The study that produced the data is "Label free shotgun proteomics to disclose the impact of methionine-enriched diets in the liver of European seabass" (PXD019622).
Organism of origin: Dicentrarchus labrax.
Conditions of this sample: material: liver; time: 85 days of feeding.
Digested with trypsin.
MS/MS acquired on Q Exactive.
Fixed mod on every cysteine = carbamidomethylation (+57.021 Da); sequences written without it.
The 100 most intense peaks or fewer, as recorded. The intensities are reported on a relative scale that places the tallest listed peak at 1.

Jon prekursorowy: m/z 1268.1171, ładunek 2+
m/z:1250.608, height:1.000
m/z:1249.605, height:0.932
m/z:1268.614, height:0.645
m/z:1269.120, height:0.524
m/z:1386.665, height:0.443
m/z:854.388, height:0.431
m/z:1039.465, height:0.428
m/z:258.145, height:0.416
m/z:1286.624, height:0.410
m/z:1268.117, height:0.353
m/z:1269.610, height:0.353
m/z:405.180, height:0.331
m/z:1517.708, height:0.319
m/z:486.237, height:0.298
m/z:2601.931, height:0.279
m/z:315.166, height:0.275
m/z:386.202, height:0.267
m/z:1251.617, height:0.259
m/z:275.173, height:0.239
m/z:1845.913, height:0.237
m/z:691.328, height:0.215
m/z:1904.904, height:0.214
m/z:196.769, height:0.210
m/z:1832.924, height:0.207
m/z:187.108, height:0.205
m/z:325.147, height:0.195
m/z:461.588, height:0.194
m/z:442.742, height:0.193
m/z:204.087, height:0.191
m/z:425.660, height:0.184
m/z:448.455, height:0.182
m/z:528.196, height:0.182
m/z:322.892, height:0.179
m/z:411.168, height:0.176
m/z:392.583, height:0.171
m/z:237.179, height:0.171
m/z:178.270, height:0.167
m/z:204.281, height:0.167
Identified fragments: 187.108 b2 | 258.145 y2-NH3 | 275.173 y2 | 315.166 internal SVQ | 386.202 y3-H2O | 405.180 b4 | 486.237 b5-H2O | 691.328 y6 | 854.388 y7 | 1039.465 y9 | 1249.605 y11 | 1250.608 y11 M+1 | 1251.617 y11 M+2 | 1268.117 prec++ | 1268.614 prec++ M+1 | 1269.120 prec++ M+2 | 1286.624 b12 | 1386.665 y12 | 1517.708 y13
ID: SVMSVQSSLVMHPINAYGTEEQK (0.90)
Modifications: none
Elemental formula: C108H175N29O37S2
Mass error: +2.0 ppm
Explained intensity: 67%
Backbone bonds with an ion: 9 of 22
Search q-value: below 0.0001
Source protein: Glutaryl-CoA dehydrogenase, mitochondrial (LOC127355965, A0A8C4NQ09)
Location: 141-163
Taxon: Dicentrarchus labrax
Residues whose order the peaks leave open: S1-V2, M3-S4, V5-V10, P13-I14, N15-A16, G18-E21, Q22-K23